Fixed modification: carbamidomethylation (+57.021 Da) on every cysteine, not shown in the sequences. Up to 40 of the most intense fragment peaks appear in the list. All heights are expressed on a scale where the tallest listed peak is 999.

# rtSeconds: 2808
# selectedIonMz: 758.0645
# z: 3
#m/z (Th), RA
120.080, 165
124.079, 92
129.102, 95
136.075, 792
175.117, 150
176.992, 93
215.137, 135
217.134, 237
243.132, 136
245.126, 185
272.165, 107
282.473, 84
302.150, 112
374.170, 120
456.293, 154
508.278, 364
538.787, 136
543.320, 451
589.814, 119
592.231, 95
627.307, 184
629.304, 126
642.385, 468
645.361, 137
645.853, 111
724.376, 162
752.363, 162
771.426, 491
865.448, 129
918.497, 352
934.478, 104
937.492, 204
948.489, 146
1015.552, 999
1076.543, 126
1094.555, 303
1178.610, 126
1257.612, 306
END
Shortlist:
* LEQPHFITQYPFEVSPLAR [99%]
Modified residues: none
Chemical formula: C107H158N26O29
Error: +1.3 ppm
Explained intensity: 83%
Annotated peaks: {"175.117": "y1", "456.293": "y4", "543.320": "y5", "272.165": "y5²⁺", "642.385": "y6", "771.426": "y7", "918.497": "y8", "1015.552": "y9", "508.278": "y9²⁺", "1178.610": "y10", "589.814": "y10²⁺", "243.132": "b2", "752.363": "b6", "865.448": "b7", "1094.555": "b9", "1257.612": "b10", "629.304": "b10²⁺", "948.489": "b8-H2O", "1076.543": "b9-H2O", "215.137": "a2", "724.376": "a6", "217.134": "int PF-CO", "245.126": "int PF", "374.170": "int PFE", "120.080": "immonium F", "136.075": "immonium Y"}

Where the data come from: Proteins were digested with trypsin. Mass spectrometer Orbitrap Exploris 480, fragmentation HCD.